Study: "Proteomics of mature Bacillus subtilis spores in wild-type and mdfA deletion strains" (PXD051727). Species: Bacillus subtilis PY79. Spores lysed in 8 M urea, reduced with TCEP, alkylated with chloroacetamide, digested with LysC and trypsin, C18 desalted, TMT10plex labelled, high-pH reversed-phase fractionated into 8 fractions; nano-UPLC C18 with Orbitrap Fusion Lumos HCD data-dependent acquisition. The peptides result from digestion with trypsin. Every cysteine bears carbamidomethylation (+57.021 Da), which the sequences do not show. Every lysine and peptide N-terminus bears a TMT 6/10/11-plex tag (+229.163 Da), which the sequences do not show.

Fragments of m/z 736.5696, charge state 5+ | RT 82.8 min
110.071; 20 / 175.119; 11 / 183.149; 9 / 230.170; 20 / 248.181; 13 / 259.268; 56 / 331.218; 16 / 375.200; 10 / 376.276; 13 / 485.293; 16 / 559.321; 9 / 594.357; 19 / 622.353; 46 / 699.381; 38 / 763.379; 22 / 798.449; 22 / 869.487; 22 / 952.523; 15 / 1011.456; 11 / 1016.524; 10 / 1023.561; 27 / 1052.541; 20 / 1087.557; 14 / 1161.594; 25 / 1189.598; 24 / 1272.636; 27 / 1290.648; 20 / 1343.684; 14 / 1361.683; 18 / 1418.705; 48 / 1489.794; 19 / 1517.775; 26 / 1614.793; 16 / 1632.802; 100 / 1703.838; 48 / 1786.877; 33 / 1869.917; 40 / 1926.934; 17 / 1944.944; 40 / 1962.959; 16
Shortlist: {"TPGHPEFGHTAGVDATTGPLGQGIAM[Oxidation]AVGM[Oxidation]AIAER": 0.90}
Modified residues: oxidation on M26 and oxidation on M30; Molecular formula: C155[13C]4H253N44[15N]O51S2; Taxon: Bacillus subtilis; Neutral mass: 3677.812 Da
Explained peaks:
110.07,imm H
175.12,y1
230.17,intact tag
331.22,b1
375.20,y3
485.29,b3
559.32,y5
594.36,a4
622.35,b4
699.38,y7-64
763.38,y7
798.45,y8-64
869.49,y9-64
1016.52,y10-64
1052.54,b8
1087.56,y11-64
1189.60,b9
1272.64,b10-18
1290.65,b10
1343.68,b11-18
1361.68,b11
1418.71,b12
1517.78,b13
1614.79,b14-18
1632.80,b14
1703.84,b15
1786.88,b16-18
1944.94,b18-18
1962.96,b18